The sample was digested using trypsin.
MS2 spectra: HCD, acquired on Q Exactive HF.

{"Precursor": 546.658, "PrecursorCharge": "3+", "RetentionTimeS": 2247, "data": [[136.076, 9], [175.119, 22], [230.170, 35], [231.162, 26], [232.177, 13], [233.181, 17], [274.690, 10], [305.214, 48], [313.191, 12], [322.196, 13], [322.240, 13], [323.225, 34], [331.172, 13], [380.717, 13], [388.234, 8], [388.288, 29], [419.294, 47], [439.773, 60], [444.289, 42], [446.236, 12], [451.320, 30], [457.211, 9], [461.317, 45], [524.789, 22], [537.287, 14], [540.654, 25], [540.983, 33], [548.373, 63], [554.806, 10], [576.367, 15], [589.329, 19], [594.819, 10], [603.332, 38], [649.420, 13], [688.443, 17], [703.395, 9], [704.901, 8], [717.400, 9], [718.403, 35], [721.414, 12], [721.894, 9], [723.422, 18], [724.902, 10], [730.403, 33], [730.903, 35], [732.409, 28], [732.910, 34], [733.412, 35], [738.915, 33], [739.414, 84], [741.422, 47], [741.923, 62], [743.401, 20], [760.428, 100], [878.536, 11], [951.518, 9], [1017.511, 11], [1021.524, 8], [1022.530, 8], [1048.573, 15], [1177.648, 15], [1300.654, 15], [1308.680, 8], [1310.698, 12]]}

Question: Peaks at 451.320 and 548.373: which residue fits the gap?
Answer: It works out to 97.053, which fits proline (P) (residue mass 97.053).

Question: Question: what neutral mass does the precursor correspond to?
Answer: Neutral mass: 1636.952 Da; formula: (m/z − 1.00728) × 3.

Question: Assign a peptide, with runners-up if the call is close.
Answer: [TMTpro]-RPSDSSRPK[TMTpro] (confidence 95%)

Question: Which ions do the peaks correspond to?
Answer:
- 231.162: b1++
- 274.690: y2++
- 305.214: cleaved tag
- 331.172: int. SSR
- 380.717: b4++
- 439.773: y5++
- 451.320: y1
- 461.317: b1
- 537.287: b7-NH3++
- 540.654: prec-H2O+++
- 540.983: prec-NH3+++
- 548.373: y2
- 589.329: y8++
- 743.401: b4-NH3
- 760.428: b4
- 878.536: y5
- 1177.648: y8

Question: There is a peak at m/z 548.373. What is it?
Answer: The annotation at m/z 548.373 is y2, which stands for the last 2 residues (PK), charge 1+.